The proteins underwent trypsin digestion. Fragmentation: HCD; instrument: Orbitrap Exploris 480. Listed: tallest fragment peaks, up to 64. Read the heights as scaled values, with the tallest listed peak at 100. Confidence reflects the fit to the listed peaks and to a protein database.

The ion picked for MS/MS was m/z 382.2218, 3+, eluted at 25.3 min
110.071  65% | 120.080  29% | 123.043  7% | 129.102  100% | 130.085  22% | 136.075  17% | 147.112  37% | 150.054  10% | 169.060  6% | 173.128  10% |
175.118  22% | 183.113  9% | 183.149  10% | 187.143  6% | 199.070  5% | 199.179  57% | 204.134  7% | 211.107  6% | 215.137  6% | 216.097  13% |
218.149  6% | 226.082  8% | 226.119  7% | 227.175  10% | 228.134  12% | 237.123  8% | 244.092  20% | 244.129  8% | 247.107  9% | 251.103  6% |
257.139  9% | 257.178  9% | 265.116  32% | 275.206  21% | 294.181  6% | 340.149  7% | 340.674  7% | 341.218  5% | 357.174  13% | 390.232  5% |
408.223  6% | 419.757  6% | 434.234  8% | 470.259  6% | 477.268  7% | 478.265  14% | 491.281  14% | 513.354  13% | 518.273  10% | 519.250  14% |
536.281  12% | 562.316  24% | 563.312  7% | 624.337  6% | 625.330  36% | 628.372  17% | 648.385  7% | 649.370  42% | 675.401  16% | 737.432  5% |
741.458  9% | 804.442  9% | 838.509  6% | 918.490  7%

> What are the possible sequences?
LLNELATDKK, very strong

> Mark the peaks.
129.102 y1-H2O | 199.179 a2 | 147.112 y1 | 562.316 y5 | 130.085 y1-NH3 | 275.206 y2 | 675.401 y6 | 491.281 y4 | 357.174 int. LNE | 227.175 b2 | 804.442 y7 | 918.490 y8 | 470.259 b4 | 341.218 b3 | 390.232 y3

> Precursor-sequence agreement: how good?
The m/z should be 382.2239 in theory, so the error is -5.6 ppm.

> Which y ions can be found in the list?
y1, y2, y3, y4, y5, y6, y7 and y8.

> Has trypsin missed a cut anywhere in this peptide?
missed=1; after K9.

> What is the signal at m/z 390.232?
The m/z 390.232 peak is y3, meaning the last 3 residues (DKK), charge 1+.